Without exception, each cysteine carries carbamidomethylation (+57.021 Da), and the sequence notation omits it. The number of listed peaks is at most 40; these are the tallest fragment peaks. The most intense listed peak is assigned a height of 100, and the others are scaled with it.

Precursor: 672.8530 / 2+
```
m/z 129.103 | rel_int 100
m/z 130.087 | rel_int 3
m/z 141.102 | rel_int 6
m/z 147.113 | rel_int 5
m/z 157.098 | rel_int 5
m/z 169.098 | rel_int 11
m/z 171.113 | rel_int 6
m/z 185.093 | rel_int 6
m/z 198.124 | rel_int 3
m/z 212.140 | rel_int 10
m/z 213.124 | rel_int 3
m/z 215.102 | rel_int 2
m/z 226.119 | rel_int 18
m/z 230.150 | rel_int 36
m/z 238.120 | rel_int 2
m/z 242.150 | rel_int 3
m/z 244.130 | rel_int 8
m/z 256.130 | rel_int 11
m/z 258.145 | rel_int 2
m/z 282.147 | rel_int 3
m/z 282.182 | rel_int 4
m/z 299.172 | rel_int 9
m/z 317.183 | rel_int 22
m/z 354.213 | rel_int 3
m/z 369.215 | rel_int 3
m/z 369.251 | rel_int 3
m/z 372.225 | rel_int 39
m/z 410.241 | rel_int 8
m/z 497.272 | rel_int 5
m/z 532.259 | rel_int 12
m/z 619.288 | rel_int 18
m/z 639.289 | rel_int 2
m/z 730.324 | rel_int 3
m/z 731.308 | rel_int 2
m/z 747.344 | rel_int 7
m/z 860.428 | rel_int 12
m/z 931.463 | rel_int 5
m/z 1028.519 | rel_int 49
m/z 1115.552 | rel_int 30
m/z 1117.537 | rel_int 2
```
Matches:
- TKSPALQSCPQK, probability 99%
Error: +3.5 ppm
Explained intensity: 94%
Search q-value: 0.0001
Neutral mass: 1343.691 Da
Peaks accounted for: 129.10: y1-18, 130.09: y1-17, 141.10: internal PA-28, 147.11: y1, 157.10: internal SP-28, 169.10: internal PA, 185.09: internal SP, 198.12: internal PQ-28, 212.14: b2-18, 213.12: b2-17, 226.12: internal PQ, 230.15: b2, 238.12: internal SPA-18, 242.15: internal LQ, 256.13: internal SPA, 258.15: y2-17, 282.18: internal PAL, 299.17: b3-18, 317.18: b3, 354.21: y3-18, 369.22: internal SPAL, 372.23: y3, 410.24: internal PALQ, 497.27: internal PALQS, 532.26: y4, 619.29: y5, 730.32: y6-17, 747.34: y6, 860.43: y7, 931.46: y8, 1028.52: y9, 1115.55: y10

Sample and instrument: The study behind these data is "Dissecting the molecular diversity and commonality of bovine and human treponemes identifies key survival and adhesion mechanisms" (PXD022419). Sample details: organism: Treponema sp. T19; material: cell pellet. The sample was digested using trypsin. Data acquired on Q Exactive.